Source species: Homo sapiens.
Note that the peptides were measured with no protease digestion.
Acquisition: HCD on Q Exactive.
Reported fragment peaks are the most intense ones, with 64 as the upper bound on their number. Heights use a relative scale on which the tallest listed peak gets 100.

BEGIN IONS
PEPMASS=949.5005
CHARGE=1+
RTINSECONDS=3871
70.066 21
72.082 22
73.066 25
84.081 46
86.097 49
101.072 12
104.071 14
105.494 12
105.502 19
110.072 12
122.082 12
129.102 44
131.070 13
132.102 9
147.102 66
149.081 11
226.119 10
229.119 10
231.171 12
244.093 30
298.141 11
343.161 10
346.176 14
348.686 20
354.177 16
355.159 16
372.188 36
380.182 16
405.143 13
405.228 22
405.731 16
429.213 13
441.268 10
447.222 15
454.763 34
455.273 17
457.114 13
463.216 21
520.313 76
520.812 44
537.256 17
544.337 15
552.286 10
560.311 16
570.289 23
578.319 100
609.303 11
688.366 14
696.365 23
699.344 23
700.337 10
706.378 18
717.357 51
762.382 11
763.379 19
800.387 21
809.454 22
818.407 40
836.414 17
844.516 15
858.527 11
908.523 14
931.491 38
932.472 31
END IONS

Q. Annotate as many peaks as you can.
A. 132.102 [y1]; 578.319 [y5]; 706.378 [y6]; 372.188 [b3]; 570.289 [b5]; 717.357 [b6]; 818.407 [b7]; 560.311 [y5-18]; 688.366 [y6-18]; 699.344 [b6-18]; 700.337 [b6-17]; 800.387 [b7-18]; 931.491 [parent-18]; 932.472 [parent-17]; 346.176 [internal-PTF]; 447.222 [internal-PTFT]; 70.066 [immonium P]; 84.081 [immonium K-17]; 86.097 [immonium L/I]; 101.072 [immonium Q]

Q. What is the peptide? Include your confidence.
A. KDQPTFTL
Chance of being right: 0.99

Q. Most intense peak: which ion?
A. What appears at m/z 578.319 is y5, namely the last 5 residues (PTFTL), charge 1+.

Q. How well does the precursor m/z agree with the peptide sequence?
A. The calculated m/z equals 949.4989; accordingly, the error equals +1.7 ppm.

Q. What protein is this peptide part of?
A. Akirin-1 (AKIRIN1, Q9H9L7), residues 127 to 134.

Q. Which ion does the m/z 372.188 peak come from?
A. It is b3 at m/z 372.188: the first 3 residues (KDQ), charge 1+.